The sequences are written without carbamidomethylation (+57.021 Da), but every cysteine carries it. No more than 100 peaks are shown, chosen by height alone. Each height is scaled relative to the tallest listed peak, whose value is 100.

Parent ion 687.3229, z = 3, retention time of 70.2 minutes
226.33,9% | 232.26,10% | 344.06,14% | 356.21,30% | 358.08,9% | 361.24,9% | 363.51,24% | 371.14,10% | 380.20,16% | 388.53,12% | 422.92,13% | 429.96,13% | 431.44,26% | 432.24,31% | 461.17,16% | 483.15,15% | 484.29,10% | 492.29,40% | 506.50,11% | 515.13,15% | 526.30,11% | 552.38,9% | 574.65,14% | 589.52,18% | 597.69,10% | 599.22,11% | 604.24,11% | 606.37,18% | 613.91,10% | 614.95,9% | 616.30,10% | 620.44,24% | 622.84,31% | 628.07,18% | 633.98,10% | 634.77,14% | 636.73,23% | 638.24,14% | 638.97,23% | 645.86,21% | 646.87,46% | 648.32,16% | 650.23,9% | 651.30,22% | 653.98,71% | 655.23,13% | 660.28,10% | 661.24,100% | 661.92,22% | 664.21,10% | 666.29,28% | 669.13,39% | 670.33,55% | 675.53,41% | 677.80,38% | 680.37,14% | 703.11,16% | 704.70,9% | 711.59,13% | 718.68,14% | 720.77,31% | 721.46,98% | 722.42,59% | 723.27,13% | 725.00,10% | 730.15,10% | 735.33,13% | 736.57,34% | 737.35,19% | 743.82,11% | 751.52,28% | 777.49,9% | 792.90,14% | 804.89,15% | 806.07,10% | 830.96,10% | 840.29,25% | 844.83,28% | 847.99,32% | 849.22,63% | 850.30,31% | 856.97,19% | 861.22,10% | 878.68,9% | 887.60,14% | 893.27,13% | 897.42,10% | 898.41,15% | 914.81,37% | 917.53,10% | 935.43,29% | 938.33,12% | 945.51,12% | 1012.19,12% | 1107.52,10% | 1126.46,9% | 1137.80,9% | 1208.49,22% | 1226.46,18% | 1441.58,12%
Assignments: 232.26 [y2], 492.29 [y4], 620.44 [y5], 721.46 [y6], 935.43 [y8], 675.53 [y11 2+], 856.97 [y14 2+], 461.17 [b4], 897.42 [b7], 1226.46 [b10], 613.91 [b10 2+], 670.33 [b11 2+], 720.77 [b12 2+], 849.22 [b14 2+], 914.81 [b15 2+], 606.37 [b5-H2O], 722.42 [y6 isotope]
Leading candidate: M[+15.9949]SLIM[+31.9898]SWVETITQEMGR [fair, 80%]; else M[+15.9949]SLIMSW[+31.9898]VETITQEMGR [speculative, 10%]
Same sequence; the site is what is uncertain.
Precursor neutral mass: 2058.947 Da

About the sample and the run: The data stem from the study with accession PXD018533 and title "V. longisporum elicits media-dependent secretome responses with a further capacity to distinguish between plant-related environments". Organism(s): Verticillium longisporum. The study compares the secreted proteins (exoproteome) of the vascular plant pathogen Verticillium longisporum grown in different media, including non-plant media, pectin-rich simulated xylem medium and xylem sap extracted from Brassica napus. Pre-grown mycelium was shifted into each medium for four days, and supernatant proteins were analysed by gel-based label-free LC-MS/MS. Sample conditions: strain: Vl43; material: culture supernatant (exoproteome); medium: simulated xylem medium; time: 4 days in test medium after 4 days pre-culture. Proteolytic enzyme: trypsin. The spectra come from LTQ Orbitrap Velos, and fragmentation was by CID. MS2 resolution: low (0.5 m/z tolerance).